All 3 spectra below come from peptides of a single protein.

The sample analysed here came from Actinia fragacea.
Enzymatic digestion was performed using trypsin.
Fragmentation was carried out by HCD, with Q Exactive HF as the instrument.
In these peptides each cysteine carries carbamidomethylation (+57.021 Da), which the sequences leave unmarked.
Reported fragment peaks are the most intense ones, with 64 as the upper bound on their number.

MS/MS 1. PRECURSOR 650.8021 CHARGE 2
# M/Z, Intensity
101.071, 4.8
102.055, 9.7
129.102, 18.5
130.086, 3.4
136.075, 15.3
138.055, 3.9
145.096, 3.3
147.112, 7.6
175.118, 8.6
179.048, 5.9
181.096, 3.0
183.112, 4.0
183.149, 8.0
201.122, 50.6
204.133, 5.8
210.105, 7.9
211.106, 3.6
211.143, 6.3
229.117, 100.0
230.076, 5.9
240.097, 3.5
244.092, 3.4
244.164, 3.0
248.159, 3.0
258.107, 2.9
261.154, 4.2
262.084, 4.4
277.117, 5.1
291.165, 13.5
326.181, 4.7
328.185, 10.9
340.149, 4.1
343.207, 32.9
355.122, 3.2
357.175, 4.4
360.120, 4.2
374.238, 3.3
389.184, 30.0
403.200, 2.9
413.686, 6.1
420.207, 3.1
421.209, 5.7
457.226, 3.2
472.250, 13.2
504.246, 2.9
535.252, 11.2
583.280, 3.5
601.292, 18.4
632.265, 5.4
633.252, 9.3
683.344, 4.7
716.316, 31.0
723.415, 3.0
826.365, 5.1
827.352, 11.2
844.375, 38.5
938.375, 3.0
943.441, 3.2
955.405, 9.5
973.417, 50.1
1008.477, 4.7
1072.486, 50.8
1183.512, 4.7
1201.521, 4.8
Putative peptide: VEVEQDEEPAR, probability 0.99
Labelled peaks:
b2: 229.117
y9: 1072.486
a2: 201.122
y8: 973.417
y7: 844.375
y3: 343.207
y6: 716.316
y5: 601.292
y4: 472.250
y7-NH3: 827.352
b3: 328.185
immonium E: 102.055
y8-H2O: 955.405
y1: 175.118
y7-H2O++: 413.686
y7-H2O: 826.365
immonium Q: 101.071
y10: 1201.521
y10-H2O: 1183.512
y3-NH3: 326.181
internal-VEQ: 357.175
b2-H2O: 211.106
y5-H2O: 583.280
internal-EQ-H2O: 240.097
internal-QD: 244.092
b4: 457.226
internal-EQ: 258.107

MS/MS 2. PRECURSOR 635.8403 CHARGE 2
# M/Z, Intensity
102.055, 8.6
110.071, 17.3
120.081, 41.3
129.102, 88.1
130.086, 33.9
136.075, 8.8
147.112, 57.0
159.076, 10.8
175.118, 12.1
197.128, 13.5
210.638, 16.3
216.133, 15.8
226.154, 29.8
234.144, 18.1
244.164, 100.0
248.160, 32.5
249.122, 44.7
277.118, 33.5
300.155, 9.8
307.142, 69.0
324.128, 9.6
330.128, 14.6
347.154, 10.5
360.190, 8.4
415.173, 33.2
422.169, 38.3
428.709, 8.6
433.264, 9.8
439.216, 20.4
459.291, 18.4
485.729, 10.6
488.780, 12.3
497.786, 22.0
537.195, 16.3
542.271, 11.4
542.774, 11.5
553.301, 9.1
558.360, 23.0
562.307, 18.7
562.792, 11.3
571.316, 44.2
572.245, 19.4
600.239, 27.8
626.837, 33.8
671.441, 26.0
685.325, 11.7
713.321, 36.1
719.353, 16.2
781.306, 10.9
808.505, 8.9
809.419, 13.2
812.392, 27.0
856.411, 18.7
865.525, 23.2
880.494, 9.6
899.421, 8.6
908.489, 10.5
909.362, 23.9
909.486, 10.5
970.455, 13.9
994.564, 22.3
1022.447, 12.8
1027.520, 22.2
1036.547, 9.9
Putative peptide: FEEGHLVSKPK, probability 0.99
Labelled peaks:
y2: 244.164
y1-H2O: 129.102
y1: 147.112
a2: 249.122
immonium F: 120.081
b6: 713.321
y1-NH3: 130.086
p-H2O++: 626.837
b2: 277.118
y2-H2O: 226.154
b5: 600.239
b7: 812.392
y6: 671.441
y8: 865.525
y5: 558.360
y9: 994.564
b9: 1027.520
y9++: 497.786
a5: 572.245
y10++: 562.307
y4: 459.291
immonium H: 110.071
internal-SK: 216.133
y9-H2O++: 488.780
a6: 685.325
b10++: 562.792
y8++: 433.264
internal-EGH: 324.128
y10-H2O++: 553.301
y7: 808.505
immonium E: 102.055
b8: 899.421

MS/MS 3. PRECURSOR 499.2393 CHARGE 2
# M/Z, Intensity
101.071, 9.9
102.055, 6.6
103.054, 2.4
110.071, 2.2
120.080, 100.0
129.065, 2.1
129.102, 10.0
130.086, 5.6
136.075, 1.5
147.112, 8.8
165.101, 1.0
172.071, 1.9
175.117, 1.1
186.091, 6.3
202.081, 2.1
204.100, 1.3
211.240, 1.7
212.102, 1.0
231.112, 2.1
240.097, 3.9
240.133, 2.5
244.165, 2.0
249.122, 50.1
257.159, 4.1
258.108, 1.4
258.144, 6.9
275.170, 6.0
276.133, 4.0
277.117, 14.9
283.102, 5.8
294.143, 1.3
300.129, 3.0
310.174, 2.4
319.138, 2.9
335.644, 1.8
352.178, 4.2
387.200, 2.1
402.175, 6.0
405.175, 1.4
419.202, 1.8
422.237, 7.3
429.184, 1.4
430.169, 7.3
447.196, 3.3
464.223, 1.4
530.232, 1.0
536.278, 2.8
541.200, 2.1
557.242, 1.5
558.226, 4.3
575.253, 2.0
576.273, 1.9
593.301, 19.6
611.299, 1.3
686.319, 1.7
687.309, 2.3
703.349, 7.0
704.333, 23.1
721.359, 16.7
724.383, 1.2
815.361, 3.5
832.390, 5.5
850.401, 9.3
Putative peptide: FEQGNFQK, probability 0.99
Labelled peaks:
immonium F: 120.080
a2: 249.122
y6-NH3: 704.333
y5: 593.301
y6: 721.359
b2: 277.117
y1-H2O: 129.102
immonium Q: 101.071
y7: 850.401
y1: 147.112
y3: 422.237
y2-NH3: 258.144
immonium E: 102.055
y2: 275.170
y1-NH3: 130.086
y7-H2O: 832.390
b5-H2O: 558.226
y2-H2O: 257.159
internal-FQ: 276.133
internal-EQ-H2O: 240.097
internal-QGNF: 447.196
internal-QGN: 300.129
internal-GNF: 319.138
y4: 536.278
internal-GN: 172.071
y5-NH3: 576.273
internal-EQ: 258.108
b3: 405.175

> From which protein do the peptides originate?
Uncharacterized protein LOC116287130 isoform X1 (LOC116287130, A0A6P8HAV6, Actinia tenebrosa).

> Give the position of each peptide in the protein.
FEEGHLVSKPK (709-719), FEQGNFQK (776-783), VEVEQDEEPAR (837-847).

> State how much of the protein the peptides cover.
The protein has 892 residues and they cover 30 of them (3%).